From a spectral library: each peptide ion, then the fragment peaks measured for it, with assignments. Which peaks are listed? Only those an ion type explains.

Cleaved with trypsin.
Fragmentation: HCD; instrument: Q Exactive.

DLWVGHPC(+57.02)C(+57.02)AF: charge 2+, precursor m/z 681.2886
110.071 [84] = H immonium
120.081 [423] = F immonium
159.091 [999] = W immonium
166.086 [301] = y1
201.122 [520] = a2
204.079 [27] = int. C(+57.02)A-CO
229.117 [171] = b2
232.074 [47] = int. C(+57.02)A
237.122 [80] = y2
258.088 [38] = int. PC(+57.02)
300.171 [40] = int. LW
415.196 [204] = b3
418.119 [59] = int. PC(+57.02)C(+57.02)
480.234 [53] = int. WVGH
489.157 [71] = int. PC(+57.02)C(+57.02)A
514.266 [37] = b4
567.234 [25] = y9++
654.234 [332] = y5
708.342 [86] = b6
848.311 [256] = y7
947.382 [232] = y8
965.417 [36] = b8
1125.454 [57] = b9
1133.457 [137] = y9
1196.489 [51] = b10
Estimated confidence: secure, 99%

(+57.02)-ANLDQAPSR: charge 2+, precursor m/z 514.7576
84.045 [77] = Q-NH3 immonium
86.097 [266] = L/I immonium
88.039 [32] = D immonium
101.071 [999] = a1
141.102 [87] = int. AP-CO
158.091 [36] = y1-NH3
169.096 [29] = int. AP
175.118 [198] = y1
200.138 [63] = int. NL-CO
215.113 [76] = a2
228.134 [53] = int. NL
243.108 [828] = b2
262.149 [34] = y2
328.195 [36] = a3
342.174 [97] = y3-NH3
356.191 [124] = b3
359.202 [497] = y3
430.239 [361] = y4
454.189 [119] = b4-NH3
471.215 [72] = b4
505.752 [45] = precursor-H2O++
506.246 [40] = precursor-NH3++
540.284 [43] = y5-H2O
541.269 [121] = y5-NH3
558.296 [569] = y5
582.247 [32] = b5-NH3
656.295 [39] = y6-NH3
673.322 [746] = y6
786.406 [580] = y7
883.423 [100] = y8-NH3
900.447 [210] = y8
Estimated confidence: probable, 90%

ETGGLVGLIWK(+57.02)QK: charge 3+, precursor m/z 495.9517
129.102 [380] = y1-H2O
130.086 [227] = y1-NH3
147.112 [481] = y1
159.091 [124] = W immonium
203.102 [151] = a2
213.085 [275] = b2-H2O
228.134 [422] = int. GGL
231.097 [107] = b2
257.160 [90] = y2-H2O
258.144 [100] = y2-NH3
270.106 [122] = b3-H2O
270.181 [171] = int. GLV
275.169 [93] = y2
284.195 [92] = int. GLI
327.128 [576] = b4-H2O
380.228 [254] = y5++
436.771 [54] = y6++
440.212 [124] = b5-H2O
460.290 [247] = y3
465.284 [568] = y7++
500.261 [51] = int. WK(+57.02)Q
514.813 [669] = y8++
571.355 [54] = y9++
596.298 [56] = b7-H2O
599.863 [140] = y10++
628.376 [303] = y11++
646.365 [999] = y4
759.446 [498] = y5
872.525 [109] = y6
929.549 [561] = y7
1028.610 [110] = y8
Estimated confidence: probable, 90%

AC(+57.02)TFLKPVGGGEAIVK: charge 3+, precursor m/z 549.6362
120.081 [380] = F immonium
129.102 [999] = y1-H2O
130.086 [146] = y1-NH3
147.112 [274] = y1
204.079 [196] = a2
232.074 [290] = b2
246.180 [140] = y2
362.206 [79] = int. TFL
430.303 [71] = y4
463.768 [187] = y10++
527.816 [259] = y11++
559.352 [69] = y5
584.365 [87] = y12++
616.374 [85] = y6
657.890 [183] = y13++
673.388 [80] = y7
708.415 [345] = y14++
730.409 [311] = y8
829.479 [86] = y9
926.526 [898] = y10
Estimated confidence: secure, 99%